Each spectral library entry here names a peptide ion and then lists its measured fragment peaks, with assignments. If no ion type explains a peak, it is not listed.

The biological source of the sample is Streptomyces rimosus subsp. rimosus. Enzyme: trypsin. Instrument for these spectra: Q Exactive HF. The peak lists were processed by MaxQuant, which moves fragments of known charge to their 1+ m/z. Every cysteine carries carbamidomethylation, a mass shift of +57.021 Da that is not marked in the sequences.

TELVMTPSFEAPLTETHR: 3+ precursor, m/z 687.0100
175.120 <18> (y(1));
185.093 <11> (PS internal);
185.165 <12> (LV-28 internal);
203.103 <28> (a(2));
213.160 <10> (LV internal);
231.098 <57> (b(2));
344.182 <30> (b(3));
413.230 <7> (y(3));
433.212 <7> (TPSF internal);
461.204 <12> (PSFE internal);
532.241 <9> (PSFEA internal);
643.319 <18> (y(5));
756.401 <10> (y(6));
853.456 <100> (y(7));
924.492 <33> (y(8));
1053.539 <23> (y(9));
1200.612 <12> (y(10));
1287.638 <13> (y(11));
1384.691 <66> (y(12));
1485.738 <10> (y(13))
Estimated confidence: 0.99